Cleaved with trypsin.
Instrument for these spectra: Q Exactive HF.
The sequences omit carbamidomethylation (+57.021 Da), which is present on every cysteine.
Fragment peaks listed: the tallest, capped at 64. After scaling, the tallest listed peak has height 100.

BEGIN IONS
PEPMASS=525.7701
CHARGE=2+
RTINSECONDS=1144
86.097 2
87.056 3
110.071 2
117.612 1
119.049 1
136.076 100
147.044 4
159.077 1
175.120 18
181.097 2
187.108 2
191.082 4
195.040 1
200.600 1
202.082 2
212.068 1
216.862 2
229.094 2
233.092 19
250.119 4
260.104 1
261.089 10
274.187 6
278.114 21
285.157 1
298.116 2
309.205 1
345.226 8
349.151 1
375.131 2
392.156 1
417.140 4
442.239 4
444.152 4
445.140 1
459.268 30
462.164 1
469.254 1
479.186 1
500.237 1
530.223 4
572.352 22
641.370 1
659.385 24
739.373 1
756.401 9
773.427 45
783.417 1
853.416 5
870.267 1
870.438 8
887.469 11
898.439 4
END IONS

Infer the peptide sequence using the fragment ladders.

With m/z 525.7701 and charge 2+, the precursor has a neutral mass of 1049.526 Da.

y ladder, starting at 19.018 for water plus a proton, read from the C-terminus:
y1 175.120: +156.102 = R
y2 274.187: +99.067 = V
y3 345.226: +71.039 = A
y4 459.268: +114.042 = N
y5 572.352: +113.084 = L/I
y6 659.385: +87.033 = S
y7 773.427: +114.042 = N
y8 887.469: +114.042 = N
What remains between the final y ion and the whole peptide (MH+)? 163.06 = Y

We read the b series from the N-terminus, starting from a proton (1.007):
b2 278.114: +277.107 = a gap that could be N + Y
b3 392.156: +114.042 = N
b4 479.186: +87.030 = S

The assignment is YNNSINAVR, and calculation gives its mass as 1049.525 Da. These steps cannot tell L from I.

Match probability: 99%
Fragment matches: 175.120: y1, 274.187: y2, 345.226: y3, 459.268: y4, 572.352: y5, 659.385: y6, 773.427: y7, 887.469: y8, 278.114: b2, 392.156: b3, 479.186: b4, 442.239: y4-NH3, 641.370: y6-H2O, 756.401: y7-NH3, 870.438: y8-NH3, 260.104: b2-H2O, 261.089: b2-NH3, 375.131: b3-NH3, 462.164: b4-NH3, 250.119: a2, 202.082: internal NS, 229.094: internal NN, 285.157: internal NAV, 86.097: imm(L/I), 87.056: imm(N), 136.076: imm(Y)